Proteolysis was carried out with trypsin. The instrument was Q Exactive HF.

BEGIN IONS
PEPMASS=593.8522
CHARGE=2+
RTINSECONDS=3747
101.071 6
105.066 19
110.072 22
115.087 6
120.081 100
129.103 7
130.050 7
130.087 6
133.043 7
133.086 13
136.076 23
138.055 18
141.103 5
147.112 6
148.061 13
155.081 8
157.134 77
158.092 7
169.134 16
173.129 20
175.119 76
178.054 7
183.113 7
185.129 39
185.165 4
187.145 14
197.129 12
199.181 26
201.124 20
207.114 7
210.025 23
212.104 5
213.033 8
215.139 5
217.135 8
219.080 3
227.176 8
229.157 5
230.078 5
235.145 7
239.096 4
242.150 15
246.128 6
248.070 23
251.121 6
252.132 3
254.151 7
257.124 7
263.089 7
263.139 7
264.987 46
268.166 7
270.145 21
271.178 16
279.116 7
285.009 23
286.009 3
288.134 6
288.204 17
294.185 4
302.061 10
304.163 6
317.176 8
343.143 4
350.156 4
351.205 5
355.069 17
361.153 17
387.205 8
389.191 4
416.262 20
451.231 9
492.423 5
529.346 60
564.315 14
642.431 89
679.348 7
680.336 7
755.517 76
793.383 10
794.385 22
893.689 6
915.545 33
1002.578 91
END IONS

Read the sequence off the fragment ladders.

A precursor at m/z 593.8522 with charge 2+ means a neutral mass of 1185.690 Da.

y ladder as read from the C-terminus, with water plus a proton (19.018) as the base:
y1 175.119: +156.101 = R
y2 288.204: +113.085 = L/I
y3 416.262: +128.058 = Q
y4 529.346: +113.084 = L/I
y5 642.431: +113.085 = L/I
y6 755.517: +113.086 = L/I
y7 915.545: +160.028 = C(+57.02)
y8 1002.578: +87.033 = S
Difference between MH+ and the last y ion: 184.12 = a mass that would fit A + L/I

Sequence with mass gaps: <gap 184.12>SC[Carbamidomethyl]LLLQLR. I and L are not distinguished.

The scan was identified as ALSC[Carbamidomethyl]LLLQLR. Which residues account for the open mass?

AL weighs 184.121, for the gap of 184.12.
Peptide mass: 1185.690 Da (calculated).

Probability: 99%
Fragment ions: 175.119 [y1]; 288.204 [y2]; 416.262 [y3]; 529.346 [y4]; 642.431 [y5]; 755.517 [y6]; 915.545 [y7]; 1002.578 [y8]; 185.129 [b2]; 158.092 [y1-NH3]; 271.178 [y2-NH3]; 254.151 [b3-H2O]; 157.134 [a2]; 173.129 [internal-LS-CO]; 183.113 [internal-LS-H2O]; 199.181 [internal-LL-CO]; 201.124 [internal-LS]; 227.176 [internal-LL]; 242.150 [internal-LQ]; 248.070 [internal-SC[Carbamidomethyl]]; 343.143 [internal-LSC[Carbamidomethyl]-H2O]; 361.153 [internal-LSC[Carbamidomethyl]]; 387.205 [internal-C[Carbamidomethyl]LL]; 101.071 [immonium Q]; 133.043 [immonium C(cam)]